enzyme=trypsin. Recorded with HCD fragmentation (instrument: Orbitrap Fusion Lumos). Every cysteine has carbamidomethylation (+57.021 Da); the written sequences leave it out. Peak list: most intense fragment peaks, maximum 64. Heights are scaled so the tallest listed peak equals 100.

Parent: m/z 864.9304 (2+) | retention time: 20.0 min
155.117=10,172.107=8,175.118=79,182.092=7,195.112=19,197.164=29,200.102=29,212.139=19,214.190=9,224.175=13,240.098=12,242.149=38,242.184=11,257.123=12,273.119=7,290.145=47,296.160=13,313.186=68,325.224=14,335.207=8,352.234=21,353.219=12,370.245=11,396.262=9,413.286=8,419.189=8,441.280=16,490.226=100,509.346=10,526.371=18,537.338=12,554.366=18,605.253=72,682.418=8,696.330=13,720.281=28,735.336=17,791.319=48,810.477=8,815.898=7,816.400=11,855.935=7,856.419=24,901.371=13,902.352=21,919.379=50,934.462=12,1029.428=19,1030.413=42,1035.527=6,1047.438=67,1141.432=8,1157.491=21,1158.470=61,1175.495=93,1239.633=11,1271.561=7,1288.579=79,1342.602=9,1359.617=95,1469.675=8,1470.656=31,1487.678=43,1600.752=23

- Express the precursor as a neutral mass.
  Evaluating 2 × (m/z − 1.00728) gives 1727.846 Da.

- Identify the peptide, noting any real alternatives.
  KIQALQQQADDAEDR - 99%

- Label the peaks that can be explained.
  int QA-CO (172.107); y1+ (175.118); int QA (200.102); a2+ (214.190); b2-H2O+ (224.175); int IQ (242.149); b2+ (242.184); int QQ (257.123); y2-NH3+ (273.119); y2+ (290.145); int IQA (313.186); b3-H2O+ (352.234); b3-NH3+ (353.219); b3+ (370.245); a4+ (413.286); y3+ (419.189); b4+ (441.280); y4+ (490.226); a5+ (526.371); b5-NH3+ (537.338); b5+ (554.366); y5+ (605.253); b6+ (682.418); y6+ (720.281); y13-H2O++ (735.336); y7+ (791.319); b7+ (810.477); precursor-H2O++ (855.935); precursor-NH3++ (856.419); y8-H2O+ (901.371); y8-NH3+ (902.352); y8+ (919.379); y9-H2O+ (1029.428); y9-NH3+ (1030.413); y9+ (1047.438); y10-H2O+ (1157.491); y10-NH3+ (1158.470); y10+ (1175.495); b11+ (1239.633); y11-NH3+ (1271.561); y11+ (1288.579); y12-NH3+ (1342.602); y12+ (1359.617); y13-H2O+ (1469.675); y13-NH3+ (1470.656); y13+ (1487.678); y14+ (1600.752)